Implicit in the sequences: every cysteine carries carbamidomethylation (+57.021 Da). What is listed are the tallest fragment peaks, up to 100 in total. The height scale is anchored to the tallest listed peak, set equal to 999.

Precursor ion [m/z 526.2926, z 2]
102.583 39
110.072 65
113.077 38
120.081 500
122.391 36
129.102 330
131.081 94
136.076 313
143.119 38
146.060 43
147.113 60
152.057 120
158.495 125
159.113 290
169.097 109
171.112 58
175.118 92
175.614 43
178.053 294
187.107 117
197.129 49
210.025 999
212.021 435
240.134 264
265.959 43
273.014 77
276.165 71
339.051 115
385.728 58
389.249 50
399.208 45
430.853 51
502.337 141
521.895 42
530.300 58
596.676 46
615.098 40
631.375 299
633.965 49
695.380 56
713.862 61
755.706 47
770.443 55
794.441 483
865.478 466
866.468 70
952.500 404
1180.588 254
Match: VSAYELITR [99%]
PTMs: none; Chemical formula: C47H78N12O15; Monoisotopic mass: 1050.5710 Da; Mass error: -0.3 ppm; Explained intensity: 41%; Bonds covered: 8 of 8; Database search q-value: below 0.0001; Protein: Alanine racemase, biosynthetic (alr, Q8X5V2); Residues: 340-348; Taxon: Escherichia coli; Order taken from the database: none
Assigned peaks:
y6 794.441
y7 865.478
y8 952.500
imm Y 136.076
y5 631.375
a2 159.113
b3-H2O 240.134
y4 502.337
b2 187.107
b2-H2O 169.097
y1 175.118
y2 276.165
y3 389.249

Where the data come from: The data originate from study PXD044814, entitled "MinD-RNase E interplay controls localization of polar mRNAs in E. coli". Organism(s): Escherichia coli. Sample details: strain: chi1488 (minicell-producing); material: minicells (cell poles); extract: anti-GFP pull-down of MS2-GFP-bound RNA, on-bead tryptic digest. The digestion used trypsin. For these measurements the instrument was Q Exactive Plus. Processing: isotope clusters collapsed and converted to charge 1; other peaks left as measured.